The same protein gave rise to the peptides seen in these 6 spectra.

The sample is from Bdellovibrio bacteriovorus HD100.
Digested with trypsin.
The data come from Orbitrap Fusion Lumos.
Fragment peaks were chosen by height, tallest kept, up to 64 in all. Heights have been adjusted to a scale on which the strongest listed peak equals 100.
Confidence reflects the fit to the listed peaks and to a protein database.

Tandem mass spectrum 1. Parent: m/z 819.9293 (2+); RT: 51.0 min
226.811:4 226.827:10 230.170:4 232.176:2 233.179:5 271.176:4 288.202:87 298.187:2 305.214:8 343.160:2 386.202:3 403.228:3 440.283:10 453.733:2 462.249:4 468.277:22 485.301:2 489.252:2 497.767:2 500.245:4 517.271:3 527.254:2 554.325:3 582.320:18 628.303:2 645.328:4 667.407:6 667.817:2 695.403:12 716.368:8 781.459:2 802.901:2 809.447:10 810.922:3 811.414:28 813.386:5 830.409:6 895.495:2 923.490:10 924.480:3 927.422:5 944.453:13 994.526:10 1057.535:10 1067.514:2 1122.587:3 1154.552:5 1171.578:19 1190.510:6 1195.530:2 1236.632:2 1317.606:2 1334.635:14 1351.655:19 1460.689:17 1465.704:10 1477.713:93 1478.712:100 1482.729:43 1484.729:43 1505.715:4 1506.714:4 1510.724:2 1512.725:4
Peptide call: [TMTpro]-YNLNNAQNDLR, 99%
Fragment ions: 288.202 = y2 +LR; 403.228 = y3 +D; 517.271 = y4 +N; 645.328 = y5 +Q; 716.368 = y6 +A; 830.409 = y7 +N; 944.453 = y8 +N; 1057.535 = y9 +L; 1171.578 = y10 +N; 468.277 = b1 +[TMTpro]-Y; 582.320 = b2 +N; 695.403 = b3 +L; 809.447 = b4 +N; 923.490 = b5 +N; 994.526 = b6 +A; 1122.587 = b7 +Q; 1236.632 = b8 +N; 1351.655 = b9 +D; 271.176 = y2-NH3; 386.202 = y3-NH3; 500.245 = y4-NH3; 628.303 = y5-NH3; 813.386 = y7-NH3; 927.422 = y8-NH3; 1154.552 = y10-NH3; 1334.635 = b9-NH3; 440.283 = a1; 554.325 = a2; 667.407 = a3; 895.495 = a5; 810.922 = precursor-H2O^2; 811.414 = precursor-NH3^2; 343.160 = NDL internal; 305.214 = tag ion

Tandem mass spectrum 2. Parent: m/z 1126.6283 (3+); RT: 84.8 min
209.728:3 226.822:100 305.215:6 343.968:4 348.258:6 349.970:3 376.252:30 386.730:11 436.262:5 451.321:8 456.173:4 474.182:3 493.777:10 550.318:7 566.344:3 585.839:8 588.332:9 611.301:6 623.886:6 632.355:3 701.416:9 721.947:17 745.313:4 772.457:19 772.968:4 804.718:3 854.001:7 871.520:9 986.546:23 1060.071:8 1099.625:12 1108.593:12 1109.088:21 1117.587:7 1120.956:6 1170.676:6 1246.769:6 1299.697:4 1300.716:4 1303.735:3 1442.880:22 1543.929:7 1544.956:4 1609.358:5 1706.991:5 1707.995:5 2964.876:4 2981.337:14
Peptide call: [TMTpro]-APDLAVDIAEGDTVYTPVTFK[TMTpro]DK[TMTpro], 99%
Fragment ions: 451.321 = y1 +K[TMTpro]; 566.344 = y2 +D; 1246.769 = y5 +TFK[TMTpro]; 623.886 = y5^2; 1442.880 = y7 +PV; 721.947 = y7^2; 1543.929 = y8 +T; 1706.991 = y9 +Y; 854.001 = y9^2; 1303.735 = y18^2; 376.252 = b1 +[TMTpro]-A; 588.332 = b3 +PD; 701.416 = b4 +L; 772.457 = b5 +A; 871.520 = b6 +V; 986.546 = b7 +D; 1099.625 = b8 +I; 1170.676 = b9 +A; 1299.697 = b10 +E; 348.258 = a1; 1120.956 = precursor-NH3^3; 611.301 = PDLAVD internal; 305.215 = tag ion; 1707.995 = y9 M+1

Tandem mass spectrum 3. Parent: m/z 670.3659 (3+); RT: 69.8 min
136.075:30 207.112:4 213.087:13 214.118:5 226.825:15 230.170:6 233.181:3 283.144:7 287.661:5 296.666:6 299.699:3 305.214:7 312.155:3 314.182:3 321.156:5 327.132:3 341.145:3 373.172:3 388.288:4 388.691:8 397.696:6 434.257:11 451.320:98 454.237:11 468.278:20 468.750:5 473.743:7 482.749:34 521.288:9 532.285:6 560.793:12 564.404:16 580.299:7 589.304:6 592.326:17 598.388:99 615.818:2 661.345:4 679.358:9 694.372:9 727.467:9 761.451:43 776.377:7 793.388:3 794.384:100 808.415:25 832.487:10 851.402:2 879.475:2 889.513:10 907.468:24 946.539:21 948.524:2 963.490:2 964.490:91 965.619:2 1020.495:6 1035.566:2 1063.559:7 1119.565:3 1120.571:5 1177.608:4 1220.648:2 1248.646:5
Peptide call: [TMTpro]-ESASDLGVGGAYFK[TMTpro], 99%
Fragment ions: 451.320 = y1 +K[TMTpro]; 598.388 = y2 +F; 299.699 = y2^2; 761.451 = y3 +Y; 832.487 = y4 +A; 889.513 = y5 +G; 946.539 = y6 +G; 434.257 = b1 +[TMTpro]-E; 521.288 = b2 +S; 592.326 = b3 +A; 679.358 = b4 +S; 794.384 = b5 +D; 907.468 = b6 +L; 964.490 = b7 +G; 1063.559 = b8 +V; 1120.571 = b9 +G; 1177.608 = b10 +G; 1248.646 = b11 +A; 661.345 = b4-H2O; 776.377 = b5-H2O; 879.475 = a6; 1035.566 = a8; 1220.648 = a11; 214.118 = GVG internal; 373.172 = SDLG internal; 136.075 = Imm-Y; 305.214 = tag ion

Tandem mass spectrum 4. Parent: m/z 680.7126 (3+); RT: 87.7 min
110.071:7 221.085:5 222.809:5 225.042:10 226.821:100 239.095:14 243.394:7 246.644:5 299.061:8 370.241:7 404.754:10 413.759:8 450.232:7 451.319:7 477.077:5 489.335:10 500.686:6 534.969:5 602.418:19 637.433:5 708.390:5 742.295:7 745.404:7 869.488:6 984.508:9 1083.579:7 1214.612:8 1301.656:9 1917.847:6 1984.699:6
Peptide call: [TMTpro]-LALHSMVDYTLFGIR, 99%
Fragment ions: 869.488 = y7; 984.508 = y8 +D; 1083.579 = y9 +V; 1214.612 = y10 +M; 1301.656 = y11 +S; 489.335 = b2 +[TMTpro]-LA; 602.418 = b3 +L; 370.241 = b4^2 +H; 413.759 = b5^2 +S; 404.754 = b5-H2O^2; 110.071 = Imm-H

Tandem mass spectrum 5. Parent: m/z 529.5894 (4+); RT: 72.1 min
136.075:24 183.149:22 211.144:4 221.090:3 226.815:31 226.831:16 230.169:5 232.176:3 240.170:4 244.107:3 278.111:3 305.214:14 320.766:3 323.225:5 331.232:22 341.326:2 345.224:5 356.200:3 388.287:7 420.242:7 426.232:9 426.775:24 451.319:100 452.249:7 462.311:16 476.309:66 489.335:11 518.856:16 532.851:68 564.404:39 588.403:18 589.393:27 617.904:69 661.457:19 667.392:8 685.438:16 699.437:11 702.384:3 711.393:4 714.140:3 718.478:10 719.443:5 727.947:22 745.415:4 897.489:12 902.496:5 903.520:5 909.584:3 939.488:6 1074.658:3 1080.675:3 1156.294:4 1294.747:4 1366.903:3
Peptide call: [TMTpro]-DK[TMTpro]VILGYGPIK[TMTpro], 99%
Fragment ions: 451.319 = y1 +K[TMTpro]; 564.404 = y2 +I; 661.457 = y3 +P; 331.232 = y3^2; 718.478 = y4 +G; 420.242 = b1 +[TMTpro]-D; 426.775 = b2^2 +K[TMTpro]; 476.309 = b3^2 +V; 532.851 = b4^2 +I; 589.393 = b5^2 +L; 617.904 = b6^2 +G; 699.437 = b7^2 +Y; 727.947 = b8^2 +G; 183.149 = PI-CO internal; 211.144 = PI internal; 221.090 = GY internal; 278.111 = GYG internal; 136.075 = Imm-Y; 305.214 = tag ion

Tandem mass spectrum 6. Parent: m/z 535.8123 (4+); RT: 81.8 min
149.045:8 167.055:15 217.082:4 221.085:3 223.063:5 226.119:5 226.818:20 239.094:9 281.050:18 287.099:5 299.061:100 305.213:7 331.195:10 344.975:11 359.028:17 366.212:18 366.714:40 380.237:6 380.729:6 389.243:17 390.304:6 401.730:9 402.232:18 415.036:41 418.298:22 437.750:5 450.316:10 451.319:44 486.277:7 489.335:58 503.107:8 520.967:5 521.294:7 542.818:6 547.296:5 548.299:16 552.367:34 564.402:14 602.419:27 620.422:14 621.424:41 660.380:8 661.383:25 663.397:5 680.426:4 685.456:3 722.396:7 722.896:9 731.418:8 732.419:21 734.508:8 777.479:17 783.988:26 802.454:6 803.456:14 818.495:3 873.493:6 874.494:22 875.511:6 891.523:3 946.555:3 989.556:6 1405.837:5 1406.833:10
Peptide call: [TMTpro]-LALTDGNLFNPQTK[TMTpro], 99%
Fragment ions: 451.319 = y1 +K[TMTpro]; 552.367 = y2 +T; 680.426 = y3 +Q; 777.479 = y4 +P; 389.243 = y4^2; 891.523 = y5 +N; 418.298 = b1 +[TMTpro]-L; 489.335 = b2 +A; 602.419 = b3 +L; 818.495 = b5 +TD; 875.511 = b6 +G; 989.556 = b7 +N; 663.397 = y3-NH3; 380.237 = y4-H2O^2; 380.729 = y4-NH3^2; 874.494 = y5-NH3; 437.750 = y5-NH3^2; 685.456 = b4-H2O; 390.304 = a1; 287.099 = DGN internal; 305.213 = tag ion

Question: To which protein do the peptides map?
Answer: Uncharacterized protein (Bd2726, Q6MJP4).

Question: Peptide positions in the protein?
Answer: LALHSMVDYTLFGIR (58-72), ESASDLGVGGAYFK (235-248), APDLAVDIAEGDTVYTPVTFKDK (279-301), DKVILGYGPIK (300-310), LALTDGNLFNPQTK (407-420), YNLNNAQNDLR (543-553).

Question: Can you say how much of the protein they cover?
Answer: Coverage = 86/924 residues = 9%.